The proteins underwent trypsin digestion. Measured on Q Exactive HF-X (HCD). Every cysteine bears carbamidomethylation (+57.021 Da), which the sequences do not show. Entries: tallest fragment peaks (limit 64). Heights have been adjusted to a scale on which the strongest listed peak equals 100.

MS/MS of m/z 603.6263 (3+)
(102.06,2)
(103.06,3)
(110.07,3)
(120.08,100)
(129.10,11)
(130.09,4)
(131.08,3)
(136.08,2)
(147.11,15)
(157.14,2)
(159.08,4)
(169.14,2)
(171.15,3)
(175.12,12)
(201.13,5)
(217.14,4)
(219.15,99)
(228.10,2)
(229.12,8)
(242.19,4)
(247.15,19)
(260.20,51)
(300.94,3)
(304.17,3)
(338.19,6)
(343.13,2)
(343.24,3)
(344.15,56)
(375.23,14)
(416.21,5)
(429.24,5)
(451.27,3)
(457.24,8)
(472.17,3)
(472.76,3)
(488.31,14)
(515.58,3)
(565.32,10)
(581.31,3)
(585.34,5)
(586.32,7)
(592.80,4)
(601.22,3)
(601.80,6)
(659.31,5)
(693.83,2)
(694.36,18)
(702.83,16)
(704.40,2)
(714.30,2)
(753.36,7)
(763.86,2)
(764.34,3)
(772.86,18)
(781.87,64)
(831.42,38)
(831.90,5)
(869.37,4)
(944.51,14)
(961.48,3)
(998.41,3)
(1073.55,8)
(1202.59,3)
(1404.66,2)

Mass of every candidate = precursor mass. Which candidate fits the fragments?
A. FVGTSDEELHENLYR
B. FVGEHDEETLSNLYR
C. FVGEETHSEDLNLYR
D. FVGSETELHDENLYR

Candidate A. b and y ion matches: 19 for A, 8 for B, 8 for C and 9 for D.

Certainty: 0.99
Peak assignments: Imm-E = 102.06, Imm-H = 110.07, Imm-F = 120.08, int. GT-CO = 131.08, Imm-Y = 136.08, int. GT = 159.08, y1 = 175.12, a2 = 219.15, b2 = 247.15, b3 = 304.17, y2 = 338.19, y6²⁺ = 416.21, y3 = 451.27, y7²⁺ = 472.76, y4 = 565.32, y9-H2O²⁺ = 592.80, y9²⁺ = 601.80, y10²⁺ = 659.31, y11-H2O²⁺ = 693.83, y5 = 694.36, y11²⁺ = 702.83, y12²⁺ = 753.36, y13-H2O²⁺ = 772.86, y13²⁺ = 781.87, y6 = 831.42, y7 = 944.51, y8 = 1073.55, y9 = 1202.59, y11 = 1404.66